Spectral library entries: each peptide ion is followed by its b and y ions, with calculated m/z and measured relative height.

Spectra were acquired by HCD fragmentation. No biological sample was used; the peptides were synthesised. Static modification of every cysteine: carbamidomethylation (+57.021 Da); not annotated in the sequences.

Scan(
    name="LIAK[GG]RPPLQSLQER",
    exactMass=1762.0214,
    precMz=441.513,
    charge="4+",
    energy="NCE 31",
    peakList={175.1190: (160, "y1"), 216.6137: (10, "y3++"), 227.1754: (220, "b2"), 265.1729: (10, "b6+++"), 273.1557: (30, "y4++"), 298.2125: (20, "b3"), 304.1616: (180, "y2"), 348.7294: (10, "b5++"), 432.2201: (999, "y3"), 445.7822: (50, "b7++"), 502.3242: (90, "b8++"), 512.9584: (30, "y12+++"), 540.3504: (10, "b4"), 545.3042: (210, "y4"), 566.3535: (50, "b9++"), 609.8695: (90, "b10++"), 612.3464: (30, "y10++"), 632.3362: (440, "y5"), 666.4115: (10, "b11++"), 696.4515: (40, "b5"), 733.4153: (30, "y11++"), 760.3948: (90, "y6"), 768.9339: (40, "y12++"), 890.5571: (20, "b7"), 1003.6411: (30, "b8")}
)

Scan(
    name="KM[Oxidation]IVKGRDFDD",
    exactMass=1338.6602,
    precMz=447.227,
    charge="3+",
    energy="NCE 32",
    peakList={134.0448: (999, "y1"), 195.1145: (153, "b3++"), 249.0717: (236, "y2"), 276.1376: (125, "b2"), 389.2217: (194, "b3"), 426.6960: (208, "y7++"), 472.7709: (166, "b8++"), 476.2302: (236, "y8++"), 488.2901: (111, "b4"), 532.7722: (194, "y9++"), 546.3051: (69, "b9++"), 603.8186: (180, "b10++"), 606.2899: (305, "y10++"), 667.2682: (42, "y5"), 724.2897: (888, "y6"), 852.3846: (402, "y7"), 951.4531: (236, "y8")}
)

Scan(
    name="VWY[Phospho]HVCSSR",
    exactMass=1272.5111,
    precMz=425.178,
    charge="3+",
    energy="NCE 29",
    peakList={175.1190: (130, "y1"), 286.1550: (20, "b2"), 333.6254: (10, "b4++"), 349.1830: (150, "y3"), 373.1741: (509, "y6++"), 494.6890: (999, "y7++"), 509.2137: (579, "y4"), 529.1847: (10, "b3"), 587.7286: (899, "y8++"), 608.2820: (490, "y5"), 666.2436: (70, "b4"), 745.3410: (450, "y6"), 988.3707: (110, "y7")}
)

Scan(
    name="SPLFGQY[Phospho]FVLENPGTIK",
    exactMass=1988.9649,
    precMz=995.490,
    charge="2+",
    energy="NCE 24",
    peakList={147.1128: (140, "y1"), 298.1761: (390, "b3"), 445.2445: (569, "b4"), 515.3188: (949, "y5"), 629.3617: (480, "y6"), 758.4043: (440, "y7"), 846.9053: (869, "y14++"), 871.4883: (729, "y8"), 873.3542: (210, "b7"), 903.4473: (150, "y15++"), 970.5568: (340, "y9"), 1117.6252: (500, "y10"), 1119.4911: (480, "b9"), 1232.5752: (200, "b10"), 1360.6548: (370, "y11"), 1361.6177: (170, "b11"), 1475.6606: (490, "b12"), 1545.7349: (999, "y13")}
)

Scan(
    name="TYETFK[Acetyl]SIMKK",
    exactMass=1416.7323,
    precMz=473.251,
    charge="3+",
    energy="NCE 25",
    peakList={147.1128: (60, "y1"), 265.1183: (200, "b2"), 275.2078: (40, "y2"), 303.6858: (10, "y5++"), 388.7386: (40, "y6++"), 394.1609: (30, "b3"), 406.2483: (50, "y3"), 462.2728: (100, "y7++"), 495.2086: (20, "b4"), 512.7966: (240, "y8++"), 519.3323: (30, "y4"), 577.3179: (999, "y9++"), 606.3643: (140, "y5"), 658.8496: (370, "y10++"), 776.4698: (50, "y6"), 923.5383: (40, "y7"), 1024.5859: (30, "y8")}
)

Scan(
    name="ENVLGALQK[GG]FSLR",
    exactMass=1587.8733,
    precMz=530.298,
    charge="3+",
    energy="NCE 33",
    peakList={175.1190: (180, "y1"), 244.0928: (460, "b2"), 288.2030: (130, "y2"), 343.1612: (180, "b3"), 375.2350: (480, "y3"), 382.7243: (160, "y5++"), 446.7536: (200, "y6++"), 503.2956: (450, "y7++"), 513.2667: (10, "b5"), 522.3035: (999, "y4"), 538.8142: (200, "y8++"), 567.3250: (519, "y9++"), 584.3038: (50, "b6"), 623.8669: (500, "y10++"), 673.4012: (60, "y11++"), 697.3879: (10, "b7"), 764.4413: (859, "y5"), 892.4999: (629, "y6"), 1005.5840: (200, "y7"), 1076.6211: (50, "y8"), 1133.6426: (170, "y9"), 1246.7267: (20, "y10")}
)

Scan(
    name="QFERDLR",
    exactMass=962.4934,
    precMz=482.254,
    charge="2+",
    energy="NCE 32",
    peakList={175.1190: (150, "y1"), 280.1692: (50, "y4++"), 288.2030: (999, "y2"), 403.2299: (40, "y3"), 418.2247: (20, "y6++"), 561.2780: (20, "b4"), 676.3049: (599, "b5"), 789.3890: (30, "b6")}
)

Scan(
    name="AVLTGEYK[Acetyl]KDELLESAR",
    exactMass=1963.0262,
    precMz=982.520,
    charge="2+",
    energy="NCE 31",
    peakList={171.1128: (420, "b2"), 175.1190: (140, "y1"), 246.1561: (30, "y2"), 284.1969: (250, "b3"), 333.1881: (290, "y3"), 385.2445: (140, "b4"), 462.2307: (230, "y4"), 571.3086: (100, "b6"), 575.3148: (230, "y5"), 615.8381: (80, "y10++"), 688.3988: (240, "y6"), 697.3698: (300, "y11++"), 734.3719: (100, "b7"), 761.8910: (100, "y12++"), 790.4017: (559, "y13++"), 817.4414: (430, "y7"), 840.9256: (859, "y14++"), 897.4677: (999, "y15++"), 904.4775: (50, "b8"), 932.4683: (789, "y8"), 947.0018: (130, "y16++"), 1060.5634: (879, "y9"), 1147.5994: (120, "b10"), 1230.6688: (589, "y10"), 1276.6420: (30, "b11"), 1393.7322: (609, "y11"), 1522.7748: (140, "y12"), 1579.7963: (509, "y13"), 1680.8439: (340, "y14"), 1793.9280: (40, "y15")}
)

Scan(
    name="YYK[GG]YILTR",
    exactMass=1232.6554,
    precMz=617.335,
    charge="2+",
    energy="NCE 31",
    peakList={175.1190: (120, "y1"), 276.1666: (110, "y2"), 327.1339: (60, "b2"), 389.2507: (280, "y3"), 454.2716: (170, "y6++"), 502.3347: (330, "y4"), 535.8033: (280, "y7++"), 569.2719: (300, "b3"), 665.3981: (999, "y5"), 732.3351: (60, "b4"), 845.4192: (30, "b5"), 907.5359: (929, "y6"), 1070.5994: (170, "y7")}
)

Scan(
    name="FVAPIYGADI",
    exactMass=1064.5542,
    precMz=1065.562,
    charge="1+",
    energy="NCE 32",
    peakList={132.1019: (70, "y1"), 247.1441: (400, "b2"), 318.1812: (390, "b3"), 375.1874: (100, "y4"), 415.2340: (370, "b4"), 528.3181: (170, "b5"), 538.2507: (839, "y5"), 651.3348: (40, "y6"), 691.3813: (80, "b6"), 748.3876: (999, "y7"), 819.4247: (220, "y8"), 934.4669: (30, "b9")}
)